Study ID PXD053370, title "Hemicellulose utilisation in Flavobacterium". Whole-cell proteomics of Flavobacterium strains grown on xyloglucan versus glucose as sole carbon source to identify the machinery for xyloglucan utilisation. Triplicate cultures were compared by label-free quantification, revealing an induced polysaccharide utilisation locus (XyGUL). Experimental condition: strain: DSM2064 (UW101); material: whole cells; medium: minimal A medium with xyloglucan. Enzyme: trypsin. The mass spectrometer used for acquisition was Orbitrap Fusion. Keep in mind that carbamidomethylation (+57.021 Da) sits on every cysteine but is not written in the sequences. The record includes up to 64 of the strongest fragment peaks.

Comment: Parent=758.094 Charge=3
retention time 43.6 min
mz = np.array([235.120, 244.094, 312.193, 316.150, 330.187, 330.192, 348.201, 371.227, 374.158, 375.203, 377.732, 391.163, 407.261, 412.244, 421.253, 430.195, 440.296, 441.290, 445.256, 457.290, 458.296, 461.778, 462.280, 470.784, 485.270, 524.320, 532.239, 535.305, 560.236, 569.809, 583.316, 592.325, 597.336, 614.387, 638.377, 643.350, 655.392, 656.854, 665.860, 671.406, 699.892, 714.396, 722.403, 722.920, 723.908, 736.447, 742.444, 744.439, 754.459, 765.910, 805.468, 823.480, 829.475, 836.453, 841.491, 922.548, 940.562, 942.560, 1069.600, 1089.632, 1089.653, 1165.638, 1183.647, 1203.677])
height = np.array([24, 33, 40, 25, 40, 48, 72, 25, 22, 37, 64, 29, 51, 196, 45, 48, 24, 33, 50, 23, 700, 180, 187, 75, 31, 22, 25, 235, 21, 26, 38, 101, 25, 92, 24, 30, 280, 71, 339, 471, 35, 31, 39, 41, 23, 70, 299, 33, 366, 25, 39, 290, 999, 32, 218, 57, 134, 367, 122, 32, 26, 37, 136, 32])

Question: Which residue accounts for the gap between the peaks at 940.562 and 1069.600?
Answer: The gap comes to 129.038. The residue that fits is glutamate (E), residue mass 129.043.

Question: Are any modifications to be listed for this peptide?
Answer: Negative.

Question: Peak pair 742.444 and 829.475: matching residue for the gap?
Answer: It works out to 87.031, which fits serine (S) (residue mass 87.032).

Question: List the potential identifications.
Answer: HPLPPLVSVENFISAGGVPTLK (99%)

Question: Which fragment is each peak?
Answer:
mz,ion
235.120,b(2)
244.094,int(EN)
312.193,int(PTL)
316.150,int(SVE)
330.192,b(3)-H2O
348.201,b(3)
375.203,int(NFI)
377.732,b(7)++
391.163,int(ENF)
412.244,b(8)-H2O++
421.253,b(8)++
430.195,int(SVEN)
445.256,b(4)
458.296,y(4)
461.778,b(9)-H2O++
462.280,b(9)-H2O++ isotope
470.784,b(9)++
535.305,b(10)++
583.316,b(11)-H2O++
592.325,b(11)++
614.387,y(6)
655.392,b(6)
656.854,b(12)-H2O++
665.860,b(12)++
671.406,y(7)
722.403,b(13)++
736.447,b(7)-H2O
742.444,y(8)
754.459,b(7)
765.910,b(14)++
823.480,b(8)-H2O
829.475,y(9)
841.491,b(8)
922.548,b(9)-H2O
940.562,b(9)
942.560,y(10)
1069.600,b(10)
1089.632,y(11)
1165.638,b(11)-H2O
1183.647,b(11)
1203.677,y(12)

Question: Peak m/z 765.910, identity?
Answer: The peak at m/z 765.910 is assigned to b(14)++, which represents the first 14 residues (HPLPPLVSVENFIS), charge 2+.

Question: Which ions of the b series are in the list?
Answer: b2, b3, b4, b6, b7, b8, b9, b10, b11, b12, b13 and b14.

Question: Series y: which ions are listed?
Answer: y4, y6, y7, y8, y9, y10, y11 and y12.